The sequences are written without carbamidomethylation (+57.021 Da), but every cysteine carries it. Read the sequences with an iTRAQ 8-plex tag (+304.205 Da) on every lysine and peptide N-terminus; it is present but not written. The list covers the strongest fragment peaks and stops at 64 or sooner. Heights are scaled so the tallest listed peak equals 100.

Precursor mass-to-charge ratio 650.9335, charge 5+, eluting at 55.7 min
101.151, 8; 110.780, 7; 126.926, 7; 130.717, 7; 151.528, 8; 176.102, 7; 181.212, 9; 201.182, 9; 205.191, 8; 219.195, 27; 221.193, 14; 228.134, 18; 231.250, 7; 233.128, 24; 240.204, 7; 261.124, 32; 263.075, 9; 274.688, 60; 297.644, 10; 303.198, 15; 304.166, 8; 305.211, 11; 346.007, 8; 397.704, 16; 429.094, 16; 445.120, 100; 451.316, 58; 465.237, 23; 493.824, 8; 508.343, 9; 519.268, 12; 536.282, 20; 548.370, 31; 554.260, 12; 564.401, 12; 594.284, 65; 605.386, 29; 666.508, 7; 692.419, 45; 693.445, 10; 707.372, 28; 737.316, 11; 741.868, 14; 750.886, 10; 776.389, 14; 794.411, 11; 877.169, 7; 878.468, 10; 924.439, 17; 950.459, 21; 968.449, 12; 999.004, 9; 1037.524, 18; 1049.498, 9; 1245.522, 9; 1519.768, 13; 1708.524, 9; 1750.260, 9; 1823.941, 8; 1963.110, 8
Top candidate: CELSSSVQTDINLPYLTM(ox)DASGPK (90%)
Elemental formula: C125[13C]14H228N34[15N]2O48S2 | Error: -1.5 ppm | Bonds covered: 10 of 23 | Observed mass: 3249.631 Da | Order not fixed by the main ion series: V7-M18, D19-A20
Peak annotations:
mz,ion
594.284,b_2
274.688,y_2(2+)
451.316,y_1
692.419,y_4
261.124,internal PY
548.370,y_2
605.386,y_3
707.372,b_3
233.128,internal PY-CO
465.237,b_1
950.459,b_6-H2O
228.134,internal VQ
303.198,y_3(2+)
741.868,y_11-NH3(2+)
776.389,b_4-H2O
968.449,b_6
305.211,whole tag
737.316,internal PYLTM(ox)D
794.411,b_4
878.468,y_6
1049.498,b_7-H2O

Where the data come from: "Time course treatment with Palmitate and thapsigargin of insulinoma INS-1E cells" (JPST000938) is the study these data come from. The biological source of the sample is Rattus rattus. Sample details: material: INS-1E insulinoma cells; strain: INS-1E. The proteins underwent trypsin digestion. The measurements used LTQ Orbitrap Velos as the mass spectrometer and HCD for fragmentation.